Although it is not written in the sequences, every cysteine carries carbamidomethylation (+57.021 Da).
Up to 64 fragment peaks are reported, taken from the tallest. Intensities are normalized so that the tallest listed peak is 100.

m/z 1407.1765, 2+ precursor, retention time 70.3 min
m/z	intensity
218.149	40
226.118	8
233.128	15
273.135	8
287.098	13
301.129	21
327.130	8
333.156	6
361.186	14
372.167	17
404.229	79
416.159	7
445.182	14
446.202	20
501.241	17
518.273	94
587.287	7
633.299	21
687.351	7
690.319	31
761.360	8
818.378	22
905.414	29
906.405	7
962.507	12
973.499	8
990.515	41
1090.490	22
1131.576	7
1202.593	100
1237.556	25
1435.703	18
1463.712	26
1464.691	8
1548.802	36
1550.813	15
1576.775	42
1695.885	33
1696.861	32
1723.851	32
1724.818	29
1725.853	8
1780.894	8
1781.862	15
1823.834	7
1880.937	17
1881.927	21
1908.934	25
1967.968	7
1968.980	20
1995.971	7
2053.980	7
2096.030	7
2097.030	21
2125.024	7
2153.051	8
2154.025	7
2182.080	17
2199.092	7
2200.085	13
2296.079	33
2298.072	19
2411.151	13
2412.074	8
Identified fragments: 1202.593 is b11; 518.273 is y4; 404.229 is y3; 1576.775 is b14; 990.515 is b9; 218.149 is y2; 1548.802 is a14; 2296.079 is b22; 1723.851 is b15; 690.319 is y6; 905.414 is y9; 1463.712 is b13; 1908.934 is b17; 1237.556 is y12; 818.378 is y8; 1090.490 is y11; 633.299 is y5; 1881.927 is a17 isotope; 301.129 is int. NW; 446.202 is b5; 1435.703 is a13; 372.167 is int. NWA; 501.241 is y4-NH3; 1880.937 is a17; 287.098 is int. GN[Deamidated]N; 273.135 is int. NW-CO; 327.130 is int. PDN; 226.118 is b3; 1780.894 is b16; 761.360 is y7; 687.351 is b7; 1967.968 is a18; 1995.971 is b18; 1823.834 is y17; 416.159 is int. N[Deamidated]NW; 333.156 is int. FGQ
Possible sequences: {"AGPYGQLFRPDNFIFGQSGAGN[Deamidated]NWAK": "98%"}
Mods: deamidation on N22
Chemical formula: C129H181N35O37
Theoretical neutral mass: 2812.3358 Da
Mass error: +1.0 ppm
Explained intensity: 71%
Bond coverage: 17 of 25
Neutral mass: 2812.338 Da
Order not shown by the fragments: A1-P3, Y4-G5, Q6-L7, F8-R9, P10-D11, N12-F13, A25-K26

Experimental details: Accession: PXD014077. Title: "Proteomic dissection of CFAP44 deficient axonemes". The specimen is from Leishmania mexicana MHOM/GT/2001/U1103. The sample: strain: MHOM/GT/2001/U1103 Cas9 T7; material: flagellar skeletons (axonemes) of promastigotes; genotype: parental (Cas9 T7); extract: detergent- and salt-insoluble flagellar skeleton fraction. Protease for the digest: trypsin. The fragmentation method was HCD, and the measurements were made on Q Exactive.